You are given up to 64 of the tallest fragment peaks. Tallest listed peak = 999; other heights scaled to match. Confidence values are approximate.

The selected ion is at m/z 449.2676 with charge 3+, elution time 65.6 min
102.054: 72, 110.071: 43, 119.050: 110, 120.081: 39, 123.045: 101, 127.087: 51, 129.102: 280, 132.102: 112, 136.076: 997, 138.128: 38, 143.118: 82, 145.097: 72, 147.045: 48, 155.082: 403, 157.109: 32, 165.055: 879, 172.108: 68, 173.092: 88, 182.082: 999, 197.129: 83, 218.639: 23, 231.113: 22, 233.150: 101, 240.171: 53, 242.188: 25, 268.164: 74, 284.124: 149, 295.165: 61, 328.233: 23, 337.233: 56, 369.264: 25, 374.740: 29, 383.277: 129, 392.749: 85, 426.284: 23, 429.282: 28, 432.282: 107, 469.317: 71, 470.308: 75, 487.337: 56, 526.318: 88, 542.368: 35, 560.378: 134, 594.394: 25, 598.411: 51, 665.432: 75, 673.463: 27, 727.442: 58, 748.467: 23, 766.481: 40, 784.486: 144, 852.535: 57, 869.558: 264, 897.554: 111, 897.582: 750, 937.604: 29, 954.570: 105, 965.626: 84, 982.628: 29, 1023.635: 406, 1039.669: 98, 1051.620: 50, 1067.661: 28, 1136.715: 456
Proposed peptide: RIISKEGIPGLY (prob. 99%)
Mods: none; Formula: C62H104N16O17; Monoisotopic mass: 1344.7765 Da; Precursor error: +3.3 ppm; Explained intensity: 39%; Cleavages seen: 7 of 11; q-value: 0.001
Marked peaks:
imm(E): 102.054
b2-NH3(2+): 127.087
imm(Y): 136.076
y1: 182.082
int(GIP): 268.164
y2: 295.165
b3: 383.277
b4: 470.308
b10(2+): 526.318
b5: 598.411
b6: 727.442
a8: 869.558
b8: 897.554
a10: 1023.635
b10: 1051.620

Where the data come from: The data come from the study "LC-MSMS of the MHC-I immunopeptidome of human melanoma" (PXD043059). Material from Homo sapiens was analysed. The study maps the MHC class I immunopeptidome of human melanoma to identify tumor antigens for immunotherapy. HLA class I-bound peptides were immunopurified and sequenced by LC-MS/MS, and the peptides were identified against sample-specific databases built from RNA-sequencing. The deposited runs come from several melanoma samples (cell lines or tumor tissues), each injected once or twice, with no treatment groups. Was there a digestion step? No, the peptides were measured without protease treatment. The instrument used was orbitrap.